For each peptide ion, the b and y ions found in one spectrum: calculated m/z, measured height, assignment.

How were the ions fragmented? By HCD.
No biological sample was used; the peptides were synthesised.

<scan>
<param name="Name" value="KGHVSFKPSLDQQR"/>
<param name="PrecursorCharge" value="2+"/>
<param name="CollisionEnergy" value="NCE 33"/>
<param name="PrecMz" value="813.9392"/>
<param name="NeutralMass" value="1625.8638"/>
<m_z>175.119 186.124 303.178 323.183 422.251 431.236 509.283 546.263 652.852 656.352 659.347 721.381 746.379 749.892 784.446 843.432 971.527 1118.595 1196.642 1205.627 1304.696 1452.759</m_z>
<rel_int>0.13 0.03 0.03 0.22 0.41 0.48 0.10 0.04 0.04 0.19 0.02 0.19 0.04 0.18 0.27 1.00 0.27 0.20 0.10 0.73 0.23 0.02</rel_int>
<assignment>"y1+" "b2+" "y2+" "b3+" "b4+" "y3+" "b5+" "y4+" "y11++" "b6+" "y5+" "y12++" "y6+" "y13++" "b7+" "y7+" "y8+" "y9+" "b11+" "y10+" "y11+" "b13+"</assignment>
</scan>

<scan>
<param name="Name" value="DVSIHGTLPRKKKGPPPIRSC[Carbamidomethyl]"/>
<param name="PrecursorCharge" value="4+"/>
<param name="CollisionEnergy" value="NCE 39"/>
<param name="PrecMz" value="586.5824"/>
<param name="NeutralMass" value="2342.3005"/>
<m_z>179.048 215.103 266.081 302.135 316.663 365.189 413.716 422.182 506.274 507.633 535.266 545.328 579.010 598.017 632.318 643.704 681.398 710.409 729.371 760.946 817.488 826.424 868.012 883.445 896.522 965.052 1011.540 1139.635 1267.730</m_z>
<rel_int>0.37 0.51 0.07 0.27 0.04 0.20 0.20 0.06 0.04 0.02 0.11 0.03 0.02 0.21 1.00 0.89 0.04 0.11 0.93 0.18 0.10 0.18 0.19 0.27 0.74 0.14 0.06 0.02 0.02</rel_int>
<assignment>"y1+" "b2+" "y2+" "b3+" "y5++" "y6++" "y7++" "y3+" "y9++" "y13+++" "y4+" "y14+++" "y15+++" "y16+++" "y5+" "y17+++" "y18+++" "y19+++" "y6+" "y13++" "y14++" "y7+" "y15++" "y8+" "y16++" "y17++" "y9+" "y10+" "y11+"</assignment>
</scan>

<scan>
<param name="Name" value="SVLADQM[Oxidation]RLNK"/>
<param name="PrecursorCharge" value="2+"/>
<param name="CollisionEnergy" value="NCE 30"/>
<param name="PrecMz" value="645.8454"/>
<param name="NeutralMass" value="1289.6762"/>
<m_z>147.113 187.108 261.156 300.192 371.229 374.240 403.221 460.735 486.256 496.253 530.341 552.795 602.329 677.376 805.435 917.451 920.462 991.499 1030.535 1104.583 1144.578</m_z>
<rel_int>0.16 0.77 0.21 0.50 0.14 0.03 0.09 0.08 0.08 0.33 0.09 1.00 0.10 0.09 0.24 0.06 0.35 0.64 0.10 0.40 0.13</rel_int>
<assignment>"y1+" "b2+" "y2+" "b3+" "b4+" "y3+" "y6++" "y7++" "b5+" "y8++" "y4+" "y9++" "y10++" "y5+" "y6+" "b8+" "y7+" "y8+" "b9+" "y9+" "b10+"</assignment>
</scan>

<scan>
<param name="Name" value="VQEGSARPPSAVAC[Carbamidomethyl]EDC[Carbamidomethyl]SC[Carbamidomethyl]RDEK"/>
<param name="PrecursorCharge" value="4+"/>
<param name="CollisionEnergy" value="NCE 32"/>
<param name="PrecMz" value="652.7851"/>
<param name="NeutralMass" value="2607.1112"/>
<m_z>147.113 228.134 276.155 357.177 477.692 535.206 547.283 599.727 627.591 679.624 679.742 703.303 707.314 715.261 732.314 751.321 764.795 794.346 800.313 837.022 843.829 892.356 940.882 954.377 1054.451 1069.404 1126.478 1198.446 1358.477 1429.514</m_z>
<rel_int>0.07 0.36 0.20 0.05 0.14 0.05 0.02 0.03 0.01 0.03 0.08 0.05 0.02 0.14 0.05 0.42 0.04 1.00 0.02 0.11 0.01 0.02 0.10 0.05 0.11 0.07 0.02 0.05 0.05 0.04</rel_int>
<assignment>"y1+" "b2+" "y2+" "b3+" "y7++" "y8++" "y4+" "y9++" "y16+++" "y17+++" "y10++" "y18+++" "y5+" "y11++" "y19+++" "y20+++" "y12++" "y6+" "y13++" "y22+++" "y14++" "y15++" "y16++" "y7+" "y18++" "y8+" "y20++" "y9+" "y10+" "y11+"</assignment>
</scan>

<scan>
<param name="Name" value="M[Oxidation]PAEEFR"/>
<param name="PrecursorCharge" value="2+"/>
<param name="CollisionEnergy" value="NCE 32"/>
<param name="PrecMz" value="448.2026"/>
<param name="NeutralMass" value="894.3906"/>
<m_z>175.119 245.095 316.133 322.187 374.685 451.230 580.273 651.310 748.362</m_z>
<rel_int>0.28 0.10 0.04 0.94 0.48 0.39 0.58 0.93 1.00</rel_int>
<assignment>"y1+" "b2+" "b3+" "y2+" "y6++" "y3+" "y4+" "y5+" "y6+"</assignment>
</scan>

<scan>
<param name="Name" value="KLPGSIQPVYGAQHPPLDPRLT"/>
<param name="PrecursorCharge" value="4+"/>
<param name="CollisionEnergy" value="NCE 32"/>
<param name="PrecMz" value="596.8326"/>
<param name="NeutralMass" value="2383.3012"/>
<m_z>242.150 242.186 298.692 362.721 406.237 411.248 454.764 486.303 488.925 523.293 554.298 596.377 651.352 724.435 732.883 782.418 811.467 830.944 908.520 920.556</m_z>
<rel_int>0.02 0.07 0.02 0.10 0.01 0.07 0.10 1.00 0.02 0.02 0.04 0.08 0.06 0.12 0.12 0.01 0.02 0.07 0.09 0.01</rel_int>
<assignment>"b5++" "b2+" "b6++" "b7++" "y7++" "b8++" "y8++" "y4+" "y13+++" "y9++" "y15+++" "b6+" "y12++" "b7+" "y13++" "y14++" "y7+" "y15++" "y8+" "b9+"</assignment>
</scan>

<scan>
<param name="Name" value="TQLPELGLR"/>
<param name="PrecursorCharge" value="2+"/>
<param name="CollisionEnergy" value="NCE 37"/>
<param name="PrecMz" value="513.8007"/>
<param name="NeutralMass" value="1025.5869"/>
<m_z>175.119 230.114 342.706 343.198 345.224 458.309 587.351 684.404 797.488</m_z>
<rel_int>0.08 0.74 0.11 0.06 0.04 0.19 0.07 1.00 0.37</rel_int>
<assignment>"y1+" "b2+" "y6++" "b3+" "y3+" "y4+" "y5+" "y6+" "y7+"</assignment>
</scan>

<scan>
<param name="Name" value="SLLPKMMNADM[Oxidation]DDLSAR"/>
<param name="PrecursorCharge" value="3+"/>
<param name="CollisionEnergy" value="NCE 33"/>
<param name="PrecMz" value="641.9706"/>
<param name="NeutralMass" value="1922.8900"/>
<m_z>175.119 201.123 246.156 314.207 333.188 446.272 469.698 561.299 670.396 676.326 757.326 805.852 823.361 862.394 875.396 915.479 938.388 1009.425 1123.468 1254.509 1385.549</m_z>
<rel_int>0.13 1.00 0.05 0.12 0.21 0.43 0.02 0.35 0.02 0.44 0.10 0.39 0.15 0.13 0.02 0.03 0.10 0.06 0.06 0.07 0.09</rel_int>
<assignment>"y1+" "b2+" "y2+" "b3+" "y3+" "y4+" "y8++" "y5+" "b6+" "y6+" "y13++" "y14++" "y7+" "y15++" "b16++" "b8+" "y8+" "y9+" "y10+" "y11+" "y12+"</assignment>
</scan>